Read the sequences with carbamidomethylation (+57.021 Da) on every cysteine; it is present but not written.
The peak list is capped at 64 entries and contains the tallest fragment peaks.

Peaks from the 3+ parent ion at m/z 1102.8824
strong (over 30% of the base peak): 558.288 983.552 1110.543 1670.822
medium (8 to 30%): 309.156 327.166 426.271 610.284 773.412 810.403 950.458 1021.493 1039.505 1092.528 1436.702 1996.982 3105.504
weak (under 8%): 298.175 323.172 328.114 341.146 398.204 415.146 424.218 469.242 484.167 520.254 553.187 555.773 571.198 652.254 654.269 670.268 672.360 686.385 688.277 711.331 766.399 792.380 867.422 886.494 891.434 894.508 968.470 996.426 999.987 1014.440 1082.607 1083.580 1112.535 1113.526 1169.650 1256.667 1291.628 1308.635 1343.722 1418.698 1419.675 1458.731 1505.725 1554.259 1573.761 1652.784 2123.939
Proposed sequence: TVPPQTGETVGTAAPTQPDDSSSVPLSKPGGEKA
ID confidence: fairly confident, 90%
Modifications: none; Formula: C140H228N38O54; Bonds covered: 16 of 33; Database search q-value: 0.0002; From protein: RRM domain-containing protein (BJF96_g6630, A0A2J8E3J2); Position in protein: 243-276; Observed mass: 3305.625 Da; Order taken from the database: T1-P3, P4-E8, T9-A14, T16-Q17, P29-A34
Annotated peaks: b3+ at 298.175; internal PQT-H2O at 309.156; internal PPQ at 323.172; internal PQT at 327.166; internal PDD at 328.114; internal QPD at 341.146; internal APTQ at 398.204; internal PDDS at 415.146; internal PPQT at 424.218; internal PLSK at 426.271; internal PGGEK at 469.242; y6+ at 558.288; internal PPQTGE at 610.284; internal PTQPDD at 654.269; y14++ at 672.360; y7+ at 686.385; y8+ at 773.412; b8-H2O+ at 792.380; b8+ at 810.403; y9+ at 886.494; y18-NH3++ at 891.434; y19++ at 950.458; y10+ at 983.552; y11+ at 1082.607; y12+ at 1169.650; y13+ at 1256.667; y14+ at 1343.722; y15+ at 1458.731; y16+ at 1573.761; y17-H2O+ at 1652.784; y17+ at 1670.822; y20+ at 1996.982

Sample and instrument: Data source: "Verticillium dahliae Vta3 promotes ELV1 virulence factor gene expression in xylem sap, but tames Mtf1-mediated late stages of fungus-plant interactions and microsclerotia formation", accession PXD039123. The sample was prepared from Verticillium dahliae JR2. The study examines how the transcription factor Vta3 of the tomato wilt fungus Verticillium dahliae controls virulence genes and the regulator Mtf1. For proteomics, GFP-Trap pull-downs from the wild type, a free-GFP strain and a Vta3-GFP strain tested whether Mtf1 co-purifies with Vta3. Experimental condition: strain: JR2; material: mycelium; medium: potato dextrose medium; time: 5 days growth; extract: GFP-Trap pull-down eluate. Proteolytic enzyme: trypsin. Which instrument? Q Exactive HF. Where isotope peaks gave a fragment's charge, it was converted to its singly charged m/z.